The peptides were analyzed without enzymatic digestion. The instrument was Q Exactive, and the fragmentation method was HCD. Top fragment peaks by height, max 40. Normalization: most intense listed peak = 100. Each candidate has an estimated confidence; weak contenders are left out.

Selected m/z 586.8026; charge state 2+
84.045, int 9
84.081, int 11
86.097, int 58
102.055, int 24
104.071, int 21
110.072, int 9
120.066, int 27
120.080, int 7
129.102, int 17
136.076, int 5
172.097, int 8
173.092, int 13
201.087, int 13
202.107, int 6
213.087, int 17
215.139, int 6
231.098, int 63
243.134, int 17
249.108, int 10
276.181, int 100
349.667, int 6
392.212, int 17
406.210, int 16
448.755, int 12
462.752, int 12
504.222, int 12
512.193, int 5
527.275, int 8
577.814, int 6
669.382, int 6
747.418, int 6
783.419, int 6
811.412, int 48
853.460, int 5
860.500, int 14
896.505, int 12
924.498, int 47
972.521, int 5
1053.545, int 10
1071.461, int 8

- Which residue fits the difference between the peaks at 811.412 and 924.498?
  Observed 113.086, residue mass 113.084, matched to leucine or isoleucine (L/I).

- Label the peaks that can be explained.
  120.066 is y1 +T, 249.108 is y2 +E, 669.382 is y6, 972.521 is y8 +M(+15.99)R, 201.087 is b2 +AE, 504.222 is b4 +M(+15.99)R, 349.667 is b6(2+) +PP, 811.412 is b7 +L, 406.210 is b7(2+), 924.498 is b8 +I, 462.752 is b8(2+), 1053.545 is b9 +E, 527.275 is b9(2+), 102.055 is y1-H2O, 231.098 is y2-H2O, 747.418 is b7-CH4SO, 860.500 is b8-CH4SO, 173.092 is a2, 783.419 is a7, 896.505 is a8, 215.139 is int IE-CO, 243.134 is int IE, 84.045 is imm(E-H2O), 86.097 is imm(L/I)

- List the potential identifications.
    AEM(+15.99)RPPLIET	very high

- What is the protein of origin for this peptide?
  Erbin (ERBIN, Q96RT1), residues 610 to 619.

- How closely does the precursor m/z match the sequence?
  Computed m/z 586.8026, giving -0.1 ppm error.

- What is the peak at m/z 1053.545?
  mz=1053.545; ion=b9; description=the first 9 residues (AEMRPPLIE), charge 1+